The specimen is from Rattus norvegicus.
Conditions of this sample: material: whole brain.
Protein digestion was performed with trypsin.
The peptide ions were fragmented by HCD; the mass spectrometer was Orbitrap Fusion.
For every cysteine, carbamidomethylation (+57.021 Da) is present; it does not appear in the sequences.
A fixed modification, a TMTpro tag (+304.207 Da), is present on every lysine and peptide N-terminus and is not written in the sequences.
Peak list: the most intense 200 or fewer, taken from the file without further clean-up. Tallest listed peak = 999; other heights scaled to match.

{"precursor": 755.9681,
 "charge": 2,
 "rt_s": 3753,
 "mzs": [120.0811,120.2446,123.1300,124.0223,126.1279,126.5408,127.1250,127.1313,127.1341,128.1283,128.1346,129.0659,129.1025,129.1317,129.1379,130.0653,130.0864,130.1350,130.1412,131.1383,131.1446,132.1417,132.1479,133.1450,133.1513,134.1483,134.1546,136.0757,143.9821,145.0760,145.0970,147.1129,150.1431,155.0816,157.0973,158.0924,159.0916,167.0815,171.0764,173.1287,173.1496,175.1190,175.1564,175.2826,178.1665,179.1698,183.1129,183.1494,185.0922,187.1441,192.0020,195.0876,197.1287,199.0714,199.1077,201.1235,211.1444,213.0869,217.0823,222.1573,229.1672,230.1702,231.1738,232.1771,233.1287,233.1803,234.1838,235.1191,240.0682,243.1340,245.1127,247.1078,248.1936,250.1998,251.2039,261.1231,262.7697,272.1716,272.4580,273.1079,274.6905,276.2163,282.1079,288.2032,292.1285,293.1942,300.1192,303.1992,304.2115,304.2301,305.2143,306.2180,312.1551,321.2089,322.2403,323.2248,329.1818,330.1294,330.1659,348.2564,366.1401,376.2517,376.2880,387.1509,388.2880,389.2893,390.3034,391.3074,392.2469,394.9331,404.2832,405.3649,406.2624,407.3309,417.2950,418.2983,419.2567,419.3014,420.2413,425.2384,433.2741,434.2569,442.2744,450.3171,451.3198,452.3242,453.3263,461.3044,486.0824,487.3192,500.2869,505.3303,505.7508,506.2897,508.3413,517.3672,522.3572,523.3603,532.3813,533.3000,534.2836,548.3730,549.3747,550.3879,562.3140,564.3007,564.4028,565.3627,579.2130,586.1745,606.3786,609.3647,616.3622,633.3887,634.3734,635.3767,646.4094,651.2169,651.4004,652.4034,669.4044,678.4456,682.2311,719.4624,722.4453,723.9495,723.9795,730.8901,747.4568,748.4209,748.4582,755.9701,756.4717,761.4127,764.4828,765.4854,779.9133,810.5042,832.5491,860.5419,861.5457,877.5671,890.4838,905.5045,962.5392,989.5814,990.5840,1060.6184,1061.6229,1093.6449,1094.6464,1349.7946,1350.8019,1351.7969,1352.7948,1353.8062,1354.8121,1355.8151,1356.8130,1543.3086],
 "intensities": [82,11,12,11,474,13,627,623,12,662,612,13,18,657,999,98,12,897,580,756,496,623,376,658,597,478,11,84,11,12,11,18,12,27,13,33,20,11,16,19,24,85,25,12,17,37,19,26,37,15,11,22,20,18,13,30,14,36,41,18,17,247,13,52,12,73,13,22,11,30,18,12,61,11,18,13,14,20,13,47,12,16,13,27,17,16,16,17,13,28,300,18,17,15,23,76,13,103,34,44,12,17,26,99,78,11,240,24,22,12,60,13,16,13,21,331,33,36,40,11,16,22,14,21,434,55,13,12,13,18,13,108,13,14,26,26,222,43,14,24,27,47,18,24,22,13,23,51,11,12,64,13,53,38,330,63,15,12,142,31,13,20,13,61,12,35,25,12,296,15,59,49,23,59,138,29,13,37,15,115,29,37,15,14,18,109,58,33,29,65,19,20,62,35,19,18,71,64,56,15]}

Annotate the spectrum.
[(451.3198, "y1"), (522.3572, "y2"), (651.4004, "y3"), (764.4828, "y4"), (877.5671, "y5"), (1093.6449, "y7"), (418.2983, "b1"), (505.3303, "b2"), (634.3734, "b3"), (747.4568, "b4"), (860.5419, "b5"), (989.5814, "b6"), (1060.6184, "b7"), (633.3887, "y3-18"), (487.3192, "b2-18"), (616.3622, "b3-18"), (390.3034, "a1"), (606.3786, "a3"), (719.4624, "a4"), (832.5491, "a5"), (755.9701, "parent(2+)"), (199.0714, "internal-SE-18"), (217.0823, "internal-SE"), (243.1340, "internal-EI"), (312.1551, "internal-SEI-18"), (330.1659, "internal-SEI"), (305.2143, "intact tag"), (126.1279, "reporter ion"), (127.1250, "reporter ion"), (127.1313, "reporter ion"), (127.1341, "reporter ion"), (128.1283, "reporter ion"), (128.1346, "reporter ion"), (129.1317, "reporter ion"), (129.1379, "reporter ion"), (130.1350, "reporter ion"), (130.1412, "reporter ion"), (131.1383, "reporter ion"), (131.1446, "reporter ion"), (132.1417, "reporter ion"), (132.1479, "reporter ion"), (133.1450, "reporter ion"), (133.1513, "reporter ion"), (134.1483, "reporter ion"), (134.1546, "reporter ion"), (306.2180, "intact tag+i"), (391.3074, "a1+i"), (419.3014, "b1+i"), (452.3242, "y1+i"), (453.3263, "y1+2i"), (523.3603, "y2+i"), (635.3767, "b3+i"), (652.4034, "y3+i"), (748.4582, "b4+i"), (756.4717, "parent(2+)+i"), (765.4854, "y4+i"), (861.5457, "b5+i"), (990.5840, "b6+i"), (1061.6229, "b7+i"), (1094.6464, "y7+i")]

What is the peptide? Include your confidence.
* ISEIIEAK, probability 99%

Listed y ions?
y1, y2, y3, y4, y5 and y7.

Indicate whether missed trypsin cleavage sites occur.
Zero missed sites.